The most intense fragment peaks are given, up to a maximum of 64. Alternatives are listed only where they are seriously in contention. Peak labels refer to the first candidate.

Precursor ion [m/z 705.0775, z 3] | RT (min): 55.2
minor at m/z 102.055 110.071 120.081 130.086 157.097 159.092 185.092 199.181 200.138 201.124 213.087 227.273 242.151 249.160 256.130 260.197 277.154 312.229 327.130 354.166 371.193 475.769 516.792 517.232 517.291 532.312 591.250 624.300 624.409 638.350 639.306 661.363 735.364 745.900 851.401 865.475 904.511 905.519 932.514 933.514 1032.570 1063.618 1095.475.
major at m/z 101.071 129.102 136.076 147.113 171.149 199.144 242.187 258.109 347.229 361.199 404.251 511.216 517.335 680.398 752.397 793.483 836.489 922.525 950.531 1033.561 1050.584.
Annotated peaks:
  171.149 a2
  129.102 y1-H2O
  199.144 b2
  950.531 b9
  404.251 y4
  922.525 y8
  680.398 y6
  517.335 y5
  1050.584 y9
  793.483 y7
  136.076 Imm-Y
  242.187 y2-H2O
  1033.561 y9-NH3
  147.113 y1
  836.489 b8
  101.071 Imm-Q
  347.229 y3
  258.109 int QE
  511.216 int PSPDN
  260.197 y2
  1063.618 b10
  130.086 y1-NH3
  312.229 b3
  185.092 int PS
  327.130 int PDN
  249.160 int LY-CO
  516.792 y9-H2O(2+)
  102.055 Imm-E
  624.300 int PSPDNI
  624.409 b6
  201.124 int SL
  371.193 int IQE
  157.097 int PS-CO
  905.519 y8-H2O 13C
  242.151 int IQ
  277.154 int LY
  904.511 y8-H2O
  1032.570 y9-H2O
  475.769 b9(2+)
  932.514 b9-H2O
  532.312 b10(2+)
  213.087 int PD
Proposed peptides:
1) VVIKPSPDNIQELYLGSLK (0.90)
Precursor mass error: +13.1 ppm
Share of listed intensity explained: 82%
Bonds covered: 14 of 18
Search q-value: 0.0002
Measured neutral mass: 2112.211 Da
Order taken from the database: K4-S6, P7-D8

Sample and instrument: Digest: trypsin. For these spectra the fragmentation method was HCD.